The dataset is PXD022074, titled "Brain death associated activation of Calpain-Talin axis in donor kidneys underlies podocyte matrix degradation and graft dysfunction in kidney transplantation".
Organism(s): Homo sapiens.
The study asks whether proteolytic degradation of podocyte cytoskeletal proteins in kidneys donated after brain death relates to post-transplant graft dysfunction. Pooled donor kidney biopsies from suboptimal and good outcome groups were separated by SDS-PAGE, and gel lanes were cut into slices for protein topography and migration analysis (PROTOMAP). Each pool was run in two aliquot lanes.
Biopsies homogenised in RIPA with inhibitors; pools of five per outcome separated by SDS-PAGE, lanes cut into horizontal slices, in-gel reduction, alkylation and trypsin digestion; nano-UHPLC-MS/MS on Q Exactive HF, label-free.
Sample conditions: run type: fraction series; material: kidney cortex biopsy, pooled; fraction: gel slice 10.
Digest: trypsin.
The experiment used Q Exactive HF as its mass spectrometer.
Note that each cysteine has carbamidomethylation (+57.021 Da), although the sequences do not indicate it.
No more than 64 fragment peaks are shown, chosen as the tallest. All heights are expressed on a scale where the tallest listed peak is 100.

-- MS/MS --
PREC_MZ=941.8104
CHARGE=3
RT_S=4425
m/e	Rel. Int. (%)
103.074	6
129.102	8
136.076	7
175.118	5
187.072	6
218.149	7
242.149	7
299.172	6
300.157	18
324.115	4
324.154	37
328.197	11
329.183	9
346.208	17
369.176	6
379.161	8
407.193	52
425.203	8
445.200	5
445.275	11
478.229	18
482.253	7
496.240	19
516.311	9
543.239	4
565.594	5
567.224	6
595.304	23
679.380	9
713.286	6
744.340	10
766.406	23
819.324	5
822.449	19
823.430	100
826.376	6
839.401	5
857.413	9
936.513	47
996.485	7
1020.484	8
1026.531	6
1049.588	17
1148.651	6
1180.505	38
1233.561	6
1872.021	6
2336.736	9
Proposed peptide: EGILSDEIYCPPETAVLLGSYAVQAK
Estimated confidence: firm, 98%
Theoretical neutral mass: 2822.4048 Da | Backbone bonds with an ion: 16 of 25 | From protein: Ezrin (EZR, P15311) | Position in protein: 108-133 | Measured neutral mass: 2822.409 Da
Fragment annotation: 129.102 y1-18, 136.076 Y immonium, 187.072 b2, 218.149 y2, 299.172 AVQ internal, 300.157 b3, 324.154 PPE internal, 328.197 y3-18, 329.183 y3-17, 346.208 y3, 379.161 GSYA internal, 425.203 PPET internal, 445.275 y4, 482.253 b5-18, 496.240 PPETA internal, 516.311 y5, 595.304 PPETAV internal, 679.380 y6, 744.340 b7, 766.406 y7, 822.449 y16(2+), 823.430 y8, 839.401 b8-18, 857.413 b8, 936.513 y9, 1020.484 b9, 1049.588 y10, 1148.651 y11, 1180.505 b10